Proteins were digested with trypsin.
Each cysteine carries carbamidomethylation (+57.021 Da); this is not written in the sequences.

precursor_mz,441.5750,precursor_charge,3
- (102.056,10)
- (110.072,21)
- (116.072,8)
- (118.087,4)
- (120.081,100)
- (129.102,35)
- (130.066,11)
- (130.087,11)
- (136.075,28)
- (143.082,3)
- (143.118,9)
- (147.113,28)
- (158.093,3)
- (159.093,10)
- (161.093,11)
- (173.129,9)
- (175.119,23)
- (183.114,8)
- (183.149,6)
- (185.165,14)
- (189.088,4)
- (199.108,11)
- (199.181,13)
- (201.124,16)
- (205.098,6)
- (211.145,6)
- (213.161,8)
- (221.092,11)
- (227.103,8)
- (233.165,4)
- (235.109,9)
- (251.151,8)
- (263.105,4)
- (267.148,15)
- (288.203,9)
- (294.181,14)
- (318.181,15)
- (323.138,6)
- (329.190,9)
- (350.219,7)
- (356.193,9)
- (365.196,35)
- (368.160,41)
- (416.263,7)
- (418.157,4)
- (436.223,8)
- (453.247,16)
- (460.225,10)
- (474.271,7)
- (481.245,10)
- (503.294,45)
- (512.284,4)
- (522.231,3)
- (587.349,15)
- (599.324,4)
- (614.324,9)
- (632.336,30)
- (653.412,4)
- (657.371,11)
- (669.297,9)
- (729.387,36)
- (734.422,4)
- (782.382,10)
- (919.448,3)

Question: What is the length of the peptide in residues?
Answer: Residue count: 11.

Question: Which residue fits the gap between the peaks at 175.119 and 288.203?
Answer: The spacing of 113.084 matches leucine or isoleucine (L/I), whose residue mass is 113.084.

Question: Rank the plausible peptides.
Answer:
  YGFLLPESQIR | 99%

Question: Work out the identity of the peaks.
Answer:
- immonium E, 102.056
- immonium F, 120.081
- immonium Y, 136.075
- y1-NH3, 158.093
- y1, 175.119
- LP-CO internal, 183.149
- PE-CO internal, 199.108
- GF internal, 205.098
- LP internal, 211.145
- b2, 221.092
- PE internal, 227.103
- y2, 288.203
- GFL internal, 318.181
- y6-H2O^2+, 356.193
- y6^2+, 365.196
- b3, 368.160
- y3, 416.263
- a4, 453.247
- b4, 481.245
- y4, 503.294
- y5-H2O, 614.324
- y5, 632.336
- y6, 729.387